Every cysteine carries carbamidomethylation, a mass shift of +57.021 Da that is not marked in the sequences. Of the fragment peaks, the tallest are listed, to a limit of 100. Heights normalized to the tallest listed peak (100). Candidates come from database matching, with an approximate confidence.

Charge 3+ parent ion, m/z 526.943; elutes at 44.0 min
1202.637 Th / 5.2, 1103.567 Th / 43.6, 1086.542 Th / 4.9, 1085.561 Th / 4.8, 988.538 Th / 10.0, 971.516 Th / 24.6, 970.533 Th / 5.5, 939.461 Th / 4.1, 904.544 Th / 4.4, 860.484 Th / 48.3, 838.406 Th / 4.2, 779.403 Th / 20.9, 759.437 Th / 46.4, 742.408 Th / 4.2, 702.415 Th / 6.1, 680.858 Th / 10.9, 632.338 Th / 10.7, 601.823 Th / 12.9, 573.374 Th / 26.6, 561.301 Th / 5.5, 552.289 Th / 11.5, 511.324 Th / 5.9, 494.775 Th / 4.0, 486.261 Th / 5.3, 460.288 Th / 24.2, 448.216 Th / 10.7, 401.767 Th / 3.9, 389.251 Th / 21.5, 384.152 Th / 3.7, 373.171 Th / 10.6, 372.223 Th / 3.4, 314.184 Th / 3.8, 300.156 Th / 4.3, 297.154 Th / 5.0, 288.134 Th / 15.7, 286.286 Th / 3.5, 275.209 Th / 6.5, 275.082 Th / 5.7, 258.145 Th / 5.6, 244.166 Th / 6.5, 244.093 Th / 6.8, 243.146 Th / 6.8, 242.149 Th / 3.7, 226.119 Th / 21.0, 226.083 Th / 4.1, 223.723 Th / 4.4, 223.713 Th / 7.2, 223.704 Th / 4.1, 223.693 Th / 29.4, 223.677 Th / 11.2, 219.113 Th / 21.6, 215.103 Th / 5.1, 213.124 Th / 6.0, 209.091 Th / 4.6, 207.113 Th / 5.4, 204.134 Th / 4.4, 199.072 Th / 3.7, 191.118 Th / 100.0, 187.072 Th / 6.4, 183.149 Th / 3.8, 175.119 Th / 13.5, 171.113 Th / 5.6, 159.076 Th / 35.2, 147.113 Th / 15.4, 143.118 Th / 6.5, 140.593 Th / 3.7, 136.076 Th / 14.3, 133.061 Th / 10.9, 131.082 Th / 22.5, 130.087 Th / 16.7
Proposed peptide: AFSAVDQTGELANKK
ID confidence: almost certain
Mods: none
Chemical formula: C68H111N19O24
Explained intensity: 71%
Bond coverage: 12 of 14
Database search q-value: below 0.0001
Source protein: Rhodanese domain-containing protein (KK1_003271, A0A151SQJ9)
Order not fixed by the main ion series: A1-F2, S3-A4
Explained peaks:
y1-17	130.087
int SA-28	131.082
int AV-28	143.118
y1	147.113
int SA	159.076
int AV	171.113
int GE	187.072
a2	191.118
int VD	215.103
b2	219.113
int NK	243.146
int DQ	244.093
int SAV	258.145
y2	275.209
b3-18	288.134
int GEL	300.156
int ANK	314.184
y3-17	372.223
int SAVD	373.171
y3	389.251
y4	460.288
y9-17^2	486.261
y9^2	494.775
y10^2	552.289
y5	573.374
y11^2	601.823
y13^2	680.858
y6	702.415
y7-17	742.408
y7	759.437
y8	860.484
y9-18	970.533
y9-17	971.516
y9	988.538
y10-18	1085.561
y10-17	1086.542
y10	1103.567
y11	1202.637

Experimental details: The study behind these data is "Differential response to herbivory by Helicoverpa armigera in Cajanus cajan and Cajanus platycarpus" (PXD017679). Sample from Cajanus cajan. Leaf proteomes of pod borer susceptible Cajanus cajan and resistant wild relative Cajanus platycarpus are compared after Helicoverpa armigera herbivory. The design likely includes control and herbivore-fed leaves at time points such as 96 h. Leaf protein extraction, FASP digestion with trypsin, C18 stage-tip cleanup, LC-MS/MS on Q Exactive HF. Sample details: material: leaf. The enzyme used for digestion was trypsin. Acquisition instrument: Q Exactive HF.